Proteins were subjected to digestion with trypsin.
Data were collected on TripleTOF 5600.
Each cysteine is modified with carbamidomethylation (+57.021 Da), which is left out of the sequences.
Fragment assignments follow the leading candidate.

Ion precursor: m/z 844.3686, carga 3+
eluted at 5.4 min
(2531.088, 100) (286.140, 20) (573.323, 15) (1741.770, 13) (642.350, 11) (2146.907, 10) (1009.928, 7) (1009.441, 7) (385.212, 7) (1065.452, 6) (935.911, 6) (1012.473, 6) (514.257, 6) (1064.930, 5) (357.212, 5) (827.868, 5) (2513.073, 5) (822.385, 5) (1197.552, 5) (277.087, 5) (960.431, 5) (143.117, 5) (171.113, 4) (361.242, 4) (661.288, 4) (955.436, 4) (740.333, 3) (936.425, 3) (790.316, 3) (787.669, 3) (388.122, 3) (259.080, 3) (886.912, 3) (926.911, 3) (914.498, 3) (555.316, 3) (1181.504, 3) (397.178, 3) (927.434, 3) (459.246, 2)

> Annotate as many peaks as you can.
143.12 = a2, 171.11 = b2, 277.09 = int EM[Oxidation], 286.14 = b3, 357.21 = a4, 361.24 = y3, 385.21 = b4, 459.25 = y4-NH3, 514.26 = b5, 555.32 = y5-H2O, 573.32 = y5, 642.35 = y6-H3PO4, 661.29 = b6, 740.33 = y6, 787.67 = y22+++, 790.32 = b7, 822.39 = y17-H3PO4++, 827.87 = y16++, 886.91 = y18-H3PO4++, 914.50 = y9-H3PO4, 926.91 = y18-H2O++, 935.91 = y18++, 955.44 = y8, 960.43 = y19-H3PO4++, 1009.44 = y19++, 1012.47 = y9, 1064.93 = y20-H2O++, 1065.45 = y20-NH3++, 1197.55 = y11, 1741.77 = y17, 2146.91 = y20, 2531.09 = precursor

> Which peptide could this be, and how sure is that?
1. GLDVEM[Oxidation]ESGDADVNAGSKS[Phospho]PDTLK: 98%